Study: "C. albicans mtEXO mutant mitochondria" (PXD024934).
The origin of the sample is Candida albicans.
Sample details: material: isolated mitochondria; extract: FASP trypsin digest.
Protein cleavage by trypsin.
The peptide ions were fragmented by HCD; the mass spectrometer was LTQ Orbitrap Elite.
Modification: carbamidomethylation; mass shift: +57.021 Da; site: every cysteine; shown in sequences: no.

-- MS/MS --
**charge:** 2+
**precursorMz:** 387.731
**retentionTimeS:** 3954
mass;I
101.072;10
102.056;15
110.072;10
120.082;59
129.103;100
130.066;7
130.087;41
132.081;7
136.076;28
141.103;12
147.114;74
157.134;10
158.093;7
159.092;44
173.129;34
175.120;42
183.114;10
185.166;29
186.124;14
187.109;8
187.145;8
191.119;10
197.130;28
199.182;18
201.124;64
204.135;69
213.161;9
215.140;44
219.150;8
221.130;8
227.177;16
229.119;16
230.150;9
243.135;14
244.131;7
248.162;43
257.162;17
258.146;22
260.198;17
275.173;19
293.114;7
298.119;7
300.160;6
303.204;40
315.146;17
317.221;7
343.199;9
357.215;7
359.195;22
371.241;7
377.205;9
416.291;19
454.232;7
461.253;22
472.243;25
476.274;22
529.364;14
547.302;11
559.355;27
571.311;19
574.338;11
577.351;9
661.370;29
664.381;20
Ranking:
  ISQTGIR: 50%
  LTKPMGK: 20%
Fragment assignments for the leading candidate: y1 at 175.120; y5 at 574.338; y6 at 661.370; b2 at 201.124; y1-NH3 at 158.093; b2-H2O at 183.114; a2 at 173.129; imm Q at 101.072